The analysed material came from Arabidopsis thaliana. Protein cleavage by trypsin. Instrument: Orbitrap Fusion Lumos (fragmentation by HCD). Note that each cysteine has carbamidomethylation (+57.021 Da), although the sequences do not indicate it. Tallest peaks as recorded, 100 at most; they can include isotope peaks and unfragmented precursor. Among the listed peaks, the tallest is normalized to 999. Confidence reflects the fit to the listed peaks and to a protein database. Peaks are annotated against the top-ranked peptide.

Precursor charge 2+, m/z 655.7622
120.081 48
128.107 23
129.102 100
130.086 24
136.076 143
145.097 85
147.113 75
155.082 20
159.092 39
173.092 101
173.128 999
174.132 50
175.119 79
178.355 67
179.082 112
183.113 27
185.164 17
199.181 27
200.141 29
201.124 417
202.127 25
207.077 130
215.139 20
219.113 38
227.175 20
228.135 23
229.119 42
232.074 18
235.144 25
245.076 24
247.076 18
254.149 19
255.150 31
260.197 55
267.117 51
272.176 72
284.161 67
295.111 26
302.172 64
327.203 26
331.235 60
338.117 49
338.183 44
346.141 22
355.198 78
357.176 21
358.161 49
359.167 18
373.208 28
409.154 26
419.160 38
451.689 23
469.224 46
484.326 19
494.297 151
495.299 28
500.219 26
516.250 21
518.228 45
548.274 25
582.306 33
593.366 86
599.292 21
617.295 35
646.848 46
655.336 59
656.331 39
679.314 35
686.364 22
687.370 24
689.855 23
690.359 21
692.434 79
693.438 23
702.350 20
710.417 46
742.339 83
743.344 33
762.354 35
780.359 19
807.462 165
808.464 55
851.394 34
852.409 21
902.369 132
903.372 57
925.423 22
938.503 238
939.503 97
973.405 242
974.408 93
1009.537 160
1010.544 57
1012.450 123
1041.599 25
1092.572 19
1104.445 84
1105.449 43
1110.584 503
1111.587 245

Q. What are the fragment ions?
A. immonium Y = 136.076; y1 = 175.119; a1 = 179.082; b1 = 207.077; b2 = 338.117; y2 = 338.183; b3 = 409.154; y6^2 = 451.689; y3 = 469.224; y4 = 582.306; y5 = 742.339; y5 iso1 = 743.344; y6 = 902.369; y6 iso1 = 903.372; y7 = 973.405; y7 iso1 = 974.408; y8 = 1104.445; y8 iso1 = 1105.449

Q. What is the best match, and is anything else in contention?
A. (carb)-YMACCLMYR - 0.85

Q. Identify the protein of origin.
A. Tubulin alpha-2 chain (TUBA2, B9DGT7), residues 312 to 320; the same sequence is also encoded elsewhere (other genes: 8).

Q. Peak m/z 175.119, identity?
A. At m/z 175.119: y1, corresponding to the last residue (R), charge 1+.